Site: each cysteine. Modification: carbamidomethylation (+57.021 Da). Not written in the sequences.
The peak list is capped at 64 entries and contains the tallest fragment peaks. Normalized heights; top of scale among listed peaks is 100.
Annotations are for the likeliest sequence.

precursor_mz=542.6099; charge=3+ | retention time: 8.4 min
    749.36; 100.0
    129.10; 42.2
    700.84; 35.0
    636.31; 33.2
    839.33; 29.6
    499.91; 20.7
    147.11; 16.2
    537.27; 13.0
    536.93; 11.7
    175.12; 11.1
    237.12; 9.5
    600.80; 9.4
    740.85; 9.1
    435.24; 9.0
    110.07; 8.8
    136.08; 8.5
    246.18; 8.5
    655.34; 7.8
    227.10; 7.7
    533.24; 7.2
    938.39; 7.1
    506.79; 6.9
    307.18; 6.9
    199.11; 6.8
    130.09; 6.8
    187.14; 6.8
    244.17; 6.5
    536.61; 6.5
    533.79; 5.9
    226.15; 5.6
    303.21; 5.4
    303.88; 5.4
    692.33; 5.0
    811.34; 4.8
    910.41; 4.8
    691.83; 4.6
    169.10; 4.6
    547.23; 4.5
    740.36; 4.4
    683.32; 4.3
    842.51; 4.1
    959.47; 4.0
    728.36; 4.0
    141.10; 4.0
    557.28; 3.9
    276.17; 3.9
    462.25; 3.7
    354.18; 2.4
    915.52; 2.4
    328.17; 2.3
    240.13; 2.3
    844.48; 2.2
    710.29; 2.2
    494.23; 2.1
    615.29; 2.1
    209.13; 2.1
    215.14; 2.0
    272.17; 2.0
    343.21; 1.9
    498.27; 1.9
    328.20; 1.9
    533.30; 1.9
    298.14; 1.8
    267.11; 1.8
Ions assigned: y1 (175.12); y2 (272.17); y3 (343.21); y5++ (307.18); y9++ (557.28); y10++ (600.80); y11++ (636.31); y12++ (700.84); y13++ (749.36); y13+++ (499.91); b2 (226.15); y8-NH3 (959.47); y12-H2O++ (691.83); y12-NH3++ (692.33); y13-H2O++ (740.36); y13-NH3++ (740.85); b2-NH3 (209.13); b3-H2O++ (169.10); p-H2O+++ (536.61); p-NH3+++ (536.93); internal PE-CO (199.11); internal PE (227.10); internal PEA (298.14); H immonium (110.07); p-NH3+++ isotope (537.27)
Rank 1: KPEASHSFENRAPR (confidence 99%)
PTMs: none
Error: +0.5 ppm
Bond coverage: 9 of 13
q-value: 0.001

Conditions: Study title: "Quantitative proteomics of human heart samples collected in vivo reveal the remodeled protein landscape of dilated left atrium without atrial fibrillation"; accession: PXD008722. Taxon: Homo sapiens. Experimental condition: material: right atrium biopsy; clinical group: mitral valve regurgitation; fraction: 9. Digestion enzyme: trypsin. These are HCD spectra acquired on Q Exactive.